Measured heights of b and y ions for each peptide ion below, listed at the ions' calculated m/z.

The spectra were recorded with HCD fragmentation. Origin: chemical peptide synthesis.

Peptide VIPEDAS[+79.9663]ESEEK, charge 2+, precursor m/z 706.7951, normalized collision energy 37
147.113 100 y(1)
213.160 35 b(2)
276.155 73 y(2)
405.198 23 y(3)
492.230 92 y(4)
600.719 58 y(10)++
621.273 22 y(5)
974.335 51 y(8)

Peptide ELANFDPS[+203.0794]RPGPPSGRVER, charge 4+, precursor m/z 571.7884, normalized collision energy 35
175.119 40 y(1)
243.134 21 b(2)
449.249 5 y(8)++
526.286 32 y(10)++
532.281 100 y(13)+++
570.624 8 y(14)+++
604.336 3 y(11)++
617.291 8 b(9)++
619.646 10 y(15)+++
657.661 15 y(16)+++
681.340 23 y(17)+++
749.392 5 y(12)++
797.918 18 y(13)++
1051.564 3 y(10)

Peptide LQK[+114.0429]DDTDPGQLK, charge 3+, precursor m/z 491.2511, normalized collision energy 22
147.113 1 y(1)
242.150 12 b(2)
260.197 1 y(2)
271.668 47 y(5)++
300.161 1 b(4)++
329.182 7 y(6)++
357.674 4 b(5)++
379.706 2 y(7)++
408.198 7 b(6)++
445.277 6 y(4)
465.712 42 b(7)++
484.288 4 b(3)
542.330 100 y(5)
599.315 2 b(4)
606.778 4 b(10)++
615.802 22 y(10)++
657.357 14 y(6)
679.831 8 y(11)++
714.342 6 b(5)
758.404 3 y(7)
815.389 4 b(6)
873.431 1 y(8)
930.416 14 b(7)

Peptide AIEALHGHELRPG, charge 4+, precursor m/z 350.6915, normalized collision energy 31
173.092 40 y(2)
185.128 15 b(2)
301.491 23 y(8)+++
329.193 15 y(3)
339.186 6 y(9)+++
354.693 13 y(6)++
362.865 3 y(10)+++
383.204 33 y(7)++
442.277 58 y(4)
451.733 100 y(8)++
508.275 17 y(9)++
543.794 26 y(10)++
571.320 52 y(5)
608.315 31 y(11)++
708.379 29 y(6)
765.400 77 y(7)
902.459 9 y(8)

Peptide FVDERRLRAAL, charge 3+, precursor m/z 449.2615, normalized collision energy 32
132.102 25 y(1)
247.144 25 b(2)
362.171 25 b(3)
428.285 88 y(7)++
492.807 50 y(8)++
550.320 100 y(9)++
599.854 62 y(10)++

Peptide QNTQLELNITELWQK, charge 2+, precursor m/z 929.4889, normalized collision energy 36
147.113 22 y(1)
243.109 57 b(2)
275.171 44 y(2)
344.156 36 b(3)
461.251 100 y(3)
472.215 14 b(4)
574.335 58 y(4)
703.377 25 y(5)
714.342 4 b(6)
804.425 53 y(6)
917.509 17 y(7)
1031.552 27 y(8)
1144.636 23 y(9)
1273.679 16 y(10)
1386.763 13 y(11)

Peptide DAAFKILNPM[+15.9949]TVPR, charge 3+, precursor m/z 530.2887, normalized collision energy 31
175.119 5 y(1)
187.071 30 b(2)
258.108 14 b(3)
272.172 16 y(2)
358.692 100 y(6)++
371.240 7 y(3)
405.177 4 b(4)
415.713 2 y(7)++
472.288 36 y(4)
533.272 4 b(5)
592.845 5 y(10)++
619.323 13 y(5)
646.356 14 b(6)
666.379 6 y(11)++
701.897 6 y(12)++
716.376 27 y(6)
759.440 10 b(7)
830.419 5 y(7)
873.483 14 b(8)
943.503 6 y(8)
1056.587 5 y(9)

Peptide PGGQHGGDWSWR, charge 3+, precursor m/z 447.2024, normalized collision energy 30
155.081 6 b(2)
175.119 16 y(1)
212.103 2 b(3)
239.114 26 b(5)++
267.625 10 b(6)++
296.135 3 b(7)++
317.658 2 y(4)++
340.162 10 b(4)
353.649 16 b(8)++
361.198 8 y(2)
446.688 1 b(9)++
448.230 25 y(3)
477.220 2 b(5)
500.723 47 y(8)++
564.752 2 y(9)++
593.263 12 y(10)++
621.774 100 y(11)++
634.310 39 y(4)
706.290 7 b(8)
749.337 11 y(5)
806.358 22 y(6)
863.379 69 y(7)
1000.438 12 y(8)